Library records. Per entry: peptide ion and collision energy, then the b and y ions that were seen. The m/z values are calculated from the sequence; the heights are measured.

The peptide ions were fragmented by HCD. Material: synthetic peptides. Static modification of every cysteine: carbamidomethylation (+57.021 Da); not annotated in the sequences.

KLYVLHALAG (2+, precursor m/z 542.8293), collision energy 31
[956.556, 7] (y9) / [938.582, 4] (b8) / [843.472, 19] (y8) / [825.498, 17] (b7) / [754.461, 9] (b6)
[680.409, 4] (y7) / [617.402, 11] (b5) / [581.341, 7] (y6) / [505.313, 27] (b9²⁺) / [504.318, 4] (b4)
[469.795, 38] (b8²⁺) / [468.257, 11] (y5) / [413.253, 100] (b7²⁺) / [405.250, 9] (b3) / [377.734, 66] (b6²⁺)
[331.198, 2] (y4) / [260.160, 5] (y3) / [242.186, 8] (b2) / [147.076, 10] (y2)

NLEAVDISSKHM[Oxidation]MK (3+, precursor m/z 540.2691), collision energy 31
[1191.586, 3] (y10) / [1092.518, 12] (y9) / [977.491, 8] (y8) / [864.407, 25] (y7) / [777.375, 8] (y6)
[752.879, 11] (y13²⁺) / [696.336, 100] (y12²⁺) / [690.343, 4] (y5) / [631.815, 62] (y11²⁺) / [596.297, 29] (y10²⁺)
[562.248, 12] (y4) / [546.762, 27] (y9²⁺) / [489.249, 22] (y8²⁺) / [432.707, 7] (y7²⁺) / [428.214, 1] (b4)
[425.189, 7] (y3) / [389.191, 1] (y6²⁺) / [357.177, 11] (b3) / [228.134, 32] (b2) / [147.113, 9] (y1)

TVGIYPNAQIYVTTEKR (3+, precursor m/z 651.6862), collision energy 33
[1420.747, 13] (b13) / [1419.759, 22] (y12) / [1322.706, 6] (y11) / [1208.663, 12] (y10) / [1137.626, 16] (y9)
[1057.568, 3] (b10) / [1009.568, 25] (y8) / [944.484, 2] (b9) / [896.484, 54] (y7) / [876.968, 13] (y15²⁺)
[848.457, 2] (y14²⁺) / [791.915, 53] (y13²⁺) / [745.388, 2] (b7) / [733.420, 23] (y6) / [710.383, 100] (y12²⁺)
[661.857, 7] (y11²⁺) / [634.352, 33] (y5) / [604.835, 4] (y10²⁺) / [534.292, 2] (b5) / [533.304, 8] (y4)
[505.287, 2] (y8²⁺) / [448.745, 3] (y7²⁺) / [432.257, 4] (y3) / [371.229, 6] (b4) / [303.214, 13] (y2)
[267.156, 2] (y4²⁺) / [258.145, 51] (b3) / [201.123, 55] (b2) / [175.119, 22] (y1)

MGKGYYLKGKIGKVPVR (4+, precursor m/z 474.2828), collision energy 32
[953.625, 4] (y9) / [813.396, 4] (b7) / [789.480, 20] (y14²⁺) / [768.509, 8] (y7) / [760.969, 4] (y13²⁺)
[712.908, 4] (b13²⁺) / [700.312, 9] (b6) / [679.438, 8] (y12²⁺) / [655.425, 19] (y6) / [620.350, 1] (b11²⁺)
[598.404, 10] (y5) / [597.906, 10] (y11²⁺) / [588.361, 61] (y16³⁺) / [574.004, 1] (b16³⁺) / [569.354, 14] (y15³⁺)
[563.807, 2] (b10²⁺) / [541.364, 26] (y10²⁺) / [526.656, 16] (y14³⁺) / [508.630, 19] (b14³⁺) / [507.649, 1] (y13³⁺)
[477.316, 20] (y9²⁺) / [475.608, 14] (b13³⁺) / [470.309, 22] (y4) / [453.294, 2] (y12³⁺) / [448.806, 2] (y8²⁺)
[398.940, 1] (y11³⁺) / [384.758, 5] (y7²⁺) / [374.186, 1] (b4) / [371.240, 100] (y3) / [361.245, 4] (y10³⁺)
[328.216, 2] (y6²⁺) / [317.164, 1] (b3) / [299.705, 1] (y5²⁺) / [274.187, 5] (y2) / [235.658, 2] (y4²⁺)
[189.069, 4] (b2) / [186.124, 40] (y3²⁺) / [175.119, 19] (y1)

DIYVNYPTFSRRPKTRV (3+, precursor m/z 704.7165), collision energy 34
[942.516, 33] (y15²⁺) / [860.984, 37] (y14²⁺) / [811.450, 70] (y13²⁺) / [756.883, 4] (b12²⁺) / [756.484, 2] (y6)
[754.428, 28] (y12²⁺) / [672.897, 39] (y11²⁺) / [624.370, 4] (y10²⁺) / [600.383, 24] (y5) / [491.250, 9] (b4)
[392.182, 70] (b3) / [378.746, 2] (y6²⁺) / [274.187, 4] (y2) / [229.118, 100] (b2)

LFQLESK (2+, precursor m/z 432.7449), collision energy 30
[751.398, 100] (y6) / [604.330, 96] (y5) / [476.271, 63] (y4) / [389.218, 15] (b3) / [376.203, 24] (y6²⁺)
[363.187, 29] (y3) / [261.160, 29] (b2) / [234.145, 67] (y2) / [147.113, 37] (y1)

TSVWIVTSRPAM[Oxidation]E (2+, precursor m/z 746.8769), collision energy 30
[1304.667, 2] (y11) / [1205.598, 26] (y10) / [1198.658, 1] (b11) / [1030.568, 16] (b9) / [1019.519, 50] (y9)
[906.435, 100] (y8) / [807.367, 64] (y7) / [706.319, 27] (y6) / [686.387, 4] (b6) / [619.287, 12] (y5)
[603.303, 2] (y10²⁺) / [587.319, 14] (b5) / [474.235, 37] (b4) / [463.186, 23] (y4) / [366.133, 2] (y3)
[295.096, 9] (y2) / [288.155, 18] (b3) / [189.087, 10] (b2) / [148.060, 2] (y1)

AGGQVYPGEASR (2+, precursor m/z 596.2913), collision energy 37
[878.437, 27] (y8) / [779.368, 58] (y7) / [616.305, 100] (y6) / [519.252, 7] (y5) / [462.231, 1] (y4)
[413.214, 7] (b5) / [390.188, 2] (y7²⁺) / [333.188, 11] (y3) / [314.146, 24] (b4) / [308.656, 6] (y6²⁺)
[262.151, 2] (y2) / [186.087, 25] (b3) / [175.119, 6] (y1) / [129.066, 10] (b2)

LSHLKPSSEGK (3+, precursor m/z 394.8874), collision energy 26
[845.473, 11] (y8) / [732.389, 15] (y7) / [604.294, 56] (y6) / [535.285, 100] (y10²⁺) / [518.775, 13] (b10²⁺)
[491.769, 79] (y9²⁺) / [490.264, 13] (b9²⁺) / [451.266, 3] (b4) / [423.240, 16] (y8²⁺) / [420.209, 11] (y4)
[366.698, 5] (y7²⁺) / [338.182, 33] (b3) / [302.650, 33] (y6²⁺) / [290.184, 5] (b5²⁺) / [204.134, 23] (y2)
[201.123, 26] (b2) / [147.113, 21] (y1)

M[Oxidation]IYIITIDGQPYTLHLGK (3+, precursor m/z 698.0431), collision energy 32
[1555.848, 2] (y14) / [1442.764, 5] (y13) / [1341.716, 5] (y12) / [1228.632, 16] (y11) / [1164.597, 4] (b10)
[1113.605, 11] (y10) / [1036.538, 5] (b9) / [928.525, 100] (y8) / [834.970, 1] (y15²⁺) / [831.472, 16] (y7)
[778.428, 4] (y14²⁺) / [751.406, 15] (b6) / [721.886, 4] (y13²⁺) / [671.362, 3] (y12²⁺) / [668.409, 25] (y6)
[650.358, 16] (b5) / [614.820, 2] (y11²⁺) / [567.361, 10] (y5) / [537.274, 33] (b4) / [464.766, 42] (y8²⁺)
[454.277, 30] (y4) / [424.190, 67] (b3) / [317.218, 15] (y3) / [261.127, 47] (b2) / [204.134, 16] (y2)
[147.113, 8] (y1)

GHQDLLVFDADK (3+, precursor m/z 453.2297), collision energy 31
[807.425, 6] (y7) / [763.410, 6] (b7) / [694.341, 53] (y6) / [664.341, 59] (b6) / [606.288, 1] (b11²⁺)
[595.272, 100] (y5) / [551.257, 93] (b5) / [448.204, 54] (y4) / [438.173, 59] (b4) / [347.674, 2] (y6²⁺)
[333.177, 46] (y3) / [332.674, 1] (b6²⁺) / [323.146, 10] (b3) / [298.140, 6] (y5²⁺) / [276.132, 3] (b5²⁺)
[262.140, 51] (y2) / [195.088, 20] (b2) / [167.092, 4] (y3²⁺) / [147.113, 18] (y1)

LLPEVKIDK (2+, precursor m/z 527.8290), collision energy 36
[828.483, 79] (y7) / [731.430, 26] (y6) / [602.387, 37] (y5) / [503.319, 21] (y4) / [471.287, 1] (y8²⁺)
[414.745, 100] (y7²⁺) / [375.224, 16] (y3) / [366.219, 1] (y6²⁺) / [262.140, 13] (y2) / [227.175, 16] (b2)
[147.113, 16] (y1)

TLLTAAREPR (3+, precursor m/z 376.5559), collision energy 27
[513.806, 14] (y9²⁺) / [457.264, 100] (y8²⁺) / [400.722, 17] (y7²⁺) / [350.198, 2] (y6²⁺) / [272.172, 36] (y2)
[215.139, 11] (b2) / [175.119, 3] (y1)

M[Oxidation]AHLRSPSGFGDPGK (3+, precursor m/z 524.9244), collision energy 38
[953.462, 4] (b9) / [764.357, 2] (y8) / [713.365, 1] (y14²⁺) / [712.356, 2] (b6) / [677.847, 2] (y13²⁺)
[677.325, 2] (y7) / [636.793, 12] (b12²⁺) / [625.324, 2] (b5) / [609.317, 2] (y12²⁺) / [579.280, 3] (b11²⁺)
[550.769, 2] (b10²⁺) / [477.235, 6] (b9²⁺) / [473.235, 2] (y5) / [469.223, 2] (b4) / [448.724, 2] (b8²⁺)
[356.682, 3] (b6²⁺) / [356.139, 7] (b3) / [313.166, 3] (b5²⁺) / [301.187, 100] (y3) / [219.080, 3] (b2)
[204.134, 36] (y2) / [147.113, 24] (y1)